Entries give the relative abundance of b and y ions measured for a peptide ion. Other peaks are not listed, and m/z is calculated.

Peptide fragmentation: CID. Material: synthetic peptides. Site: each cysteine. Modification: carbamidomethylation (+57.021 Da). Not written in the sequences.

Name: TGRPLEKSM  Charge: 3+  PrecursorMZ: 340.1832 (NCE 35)
m/z 159.076 intensité 1 [b2]
m/z 237.090 intensité 1 [y2]
m/z 263.161 intensité 3 [b5^2+]
m/z 315.178 intensité 1 [b3]
m/z 327.682 intensité 5 [b6^2+]
m/z 352.686 intensité 3 [y6^2+]
m/z 365.185 intensité 2 [y3]
m/z 391.730 intensité 2 [b7^2+]
m/z 430.737 intensité 13 [y7^2+]
m/z 435.246 intensité 5 [b8^2+]
m/z 459.247 intensité 100 [y8^2+]
m/z 494.228 intensité 5 [y4]

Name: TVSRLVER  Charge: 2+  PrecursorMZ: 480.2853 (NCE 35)
m/z 175.119 intensité 67 [y1]
m/z 201.123 intensité 10 [b2]
m/z 258.661 intensité 5 [y4^2+]
m/z 288.155 intensité 2 [b3]
m/z 304.162 intensité 10 [y2]
m/z 336.711 intensité 3 [y5^2+]
m/z 380.227 intensité 10 [y6^2+]
m/z 403.230 intensité 10 [y3]
m/z 429.761 intensité 5 [y7^2+]
m/z 444.257 intensité 14 [b4]
m/z 516.314 intensité 26 [y4]
m/z 557.341 intensité 7 [b5]
m/z 656.409 intensité 29 [b6]
m/z 759.447 intensité 5 [y6]
m/z 785.452 intensité 100 [b7]

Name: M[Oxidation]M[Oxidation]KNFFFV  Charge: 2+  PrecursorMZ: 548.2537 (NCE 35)
m/z 265.155 intensité 38 [y2]
m/z 295.078 intensité 10 [b2]
m/z 412.223 intensité 4 [y3]
m/z 416.180 intensité 17 [b6^2+]
m/z 423.173 intensité 2 [b3]
m/z 489.714 intensité 100 [b7^2+]
m/z 537.216 intensité 3 [b4]
m/z 684.284 intensité 12 [b5]
m/z 801.429 intensité 7 [y6]
m/z 831.353 intensité 59 [b6]
m/z 978.421 intensité 7 [b7]

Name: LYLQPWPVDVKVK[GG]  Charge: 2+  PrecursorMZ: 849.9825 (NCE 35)
m/z 261.156 intensité 2 [y1]
m/z 277.155 intensité 11 [b2]
m/z 360.224 intensité 4 [y2]
m/z 390.239 intensité 8 [b3]
m/z 488.319 intensité 10 [y3]
m/z 518.297 intensité 11 [b4]
m/z 542.811 intensité 2 [y8^2+]
m/z 587.388 intensité 19 [y4]
m/z 591.338 intensité 14 [y9^2+]
m/z 615.350 intensité 1 [b5]
m/z 655.367 intensité 7 [y10^2+]
m/z 702.414 intensité 8 [y5]
m/z 711.909 intensité 7 [y11^2+]
m/z 793.440 intensité 5 [y12^2+]
m/z 801.429 intensité 16 [b6]
m/z 898.482 intensité 41 [b7]
m/z 997.551 intensité 4 [b8]
m/z 1084.615 intensité 5 [y8]
m/z 1112.578 intensité 8 [b9]
m/z 1181.668 intensité 100 [y9]
m/z 1211.646 intensité 5 [b10]
m/z 1339.741 intensité 2 [b11]
m/z 1422.810 intensité 1 [y11]
m/z 1438.809 intensité 5 [b12]

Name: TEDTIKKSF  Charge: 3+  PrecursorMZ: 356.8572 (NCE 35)
m/z 166.086 intensité 2 [y1]
m/z 231.098 intensité 11 [b2]
m/z 311.700 intensité 1 [y5^2+]
m/z 344.679 intensité 14 [b6^2+]
m/z 346.124 intensité 6 [b3]
m/z 362.224 intensité 5 [y6^2+]
m/z 419.737 intensité 100 [y7^2+]
m/z 452.243 intensité 6 [b8^2+]
m/z 484.258 intensité 96 [y8^2+]
m/z 509.308 intensité 4 [y4]

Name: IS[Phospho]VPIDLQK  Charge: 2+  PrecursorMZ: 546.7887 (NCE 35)
m/z 275.171 intensité 2 [y2]
m/z 281.090 intensité 6 [b2]
m/z 357.213 intensité 11 [y6^2+]
m/z 380.158 intensité 7 [b3]
m/z 388.255 intensité 17 [y3]
m/z 406.747 intensité 3 [y7^2+]
m/z 490.247 intensité 7 [y8^2+]
m/z 503.282 intensité 10 [y4]
m/z 590.295 intensité 2 [b5]
m/z 616.366 intensité 2 [y5]
m/z 705.322 intensité 3 [b6]
m/z 713.419 intensité 100 [y6]
m/z 812.488 intensité 13 [y7]
m/z 946.465 intensité 2 [b8]
m/z 979.486 intensité 3 [y8]

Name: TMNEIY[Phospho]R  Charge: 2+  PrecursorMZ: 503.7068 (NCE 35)
m/z 175.119 intensité 2 [y1]
m/z 233.095 intensité 19 [b2]
m/z 347.138 intensité 4 [b3]
m/z 387.663 intensité 12 [y5^2+]
m/z 418.149 intensité 15 [y2]
m/z 453.183 intensité 7 [y6^2+]
m/z 476.181 intensité 10 [b4]
m/z 531.233 intensité 20 [y3]
m/z 589.265 intensité 4 [b5]
m/z 660.275 intensité 7 [y4]
m/z 774.318 intensité 100 [y5]
m/z 832.295 intensité 2 [b6]

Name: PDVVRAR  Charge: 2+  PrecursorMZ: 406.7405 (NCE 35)
m/z 175.119 intensité 4 [y1]
m/z 213.087 intensité 6 [b2]
m/z 246.156 intensité 3 [y2]
m/z 300.701 intensité 100 [y5^2+]
m/z 312.155 intensité 3 [b3]
m/z 358.214 intensité 4 [y6^2+]
m/z 501.326 intensité 2 [y4]
m/z 567.325 intensité 2 [b5]
m/z 600.394 intensité 3 [y5]
m/z 638.362 intensité 4 [b6]